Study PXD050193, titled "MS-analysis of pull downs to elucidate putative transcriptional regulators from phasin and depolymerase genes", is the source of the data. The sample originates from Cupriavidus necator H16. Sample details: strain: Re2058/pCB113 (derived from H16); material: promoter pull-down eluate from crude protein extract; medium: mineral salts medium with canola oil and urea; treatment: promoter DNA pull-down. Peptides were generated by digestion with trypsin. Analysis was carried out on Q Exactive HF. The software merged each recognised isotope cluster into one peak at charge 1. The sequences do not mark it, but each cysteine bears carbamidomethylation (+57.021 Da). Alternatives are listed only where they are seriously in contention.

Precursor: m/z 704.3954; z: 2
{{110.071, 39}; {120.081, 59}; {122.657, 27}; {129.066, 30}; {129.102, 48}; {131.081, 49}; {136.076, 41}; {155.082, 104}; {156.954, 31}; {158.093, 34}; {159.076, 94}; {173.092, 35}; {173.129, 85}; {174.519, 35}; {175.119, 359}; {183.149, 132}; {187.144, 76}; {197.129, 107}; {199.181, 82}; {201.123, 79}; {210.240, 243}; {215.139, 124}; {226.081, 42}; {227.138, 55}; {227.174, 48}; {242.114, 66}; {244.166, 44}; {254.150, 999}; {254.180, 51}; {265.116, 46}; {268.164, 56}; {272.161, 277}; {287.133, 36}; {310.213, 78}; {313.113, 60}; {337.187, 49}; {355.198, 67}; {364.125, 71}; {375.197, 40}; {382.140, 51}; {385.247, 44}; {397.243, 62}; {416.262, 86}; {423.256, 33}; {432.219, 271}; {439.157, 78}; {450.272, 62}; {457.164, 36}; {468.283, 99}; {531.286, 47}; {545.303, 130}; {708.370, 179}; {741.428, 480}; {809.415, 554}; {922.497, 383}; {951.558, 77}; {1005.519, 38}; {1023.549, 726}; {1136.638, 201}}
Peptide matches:
1) ASLLTLTYLGAER, probability 99%
Modifications: none; Formula: C63H106N16O20; Monoisotopic mass: 1406.7769 Da; Precursor mass error: -0.5 ppm; Intensity explained: 69%; Cleavages seen: 10 of 12; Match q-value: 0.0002; Protein match: Enoyl-[acyl-carrier-protein] reductase [NADH] (fabI1, Q0K919); Residues: 139-151; Organism: Cupriavidus necator; Measured neutral mass: 1406.776 Da; Order taken from the database: A1-S2, A11-E12
Peaks accounted for:
129.066	int(GA)
131.081	a2
136.076	Y immonium
158.093	y1-NH3
159.076	b2
173.129	int(SL-CO)
175.119	y1
187.144	int(LT-CO)
197.129	int(LT-H2O)
199.181	int(LL-CO)
201.123	int(SL)
215.139	int(LT)
227.174	int(LL)
244.166	a3
254.150	b3-H2O
265.116	int(TY)
272.161	b3
287.133	y2-NH3
375.197	y3
385.247	b4
432.219	y4
468.283	b5-H2O
545.303	y5
708.370	y6
809.415	y7
922.497	y8
1023.549	y9
1136.638	y10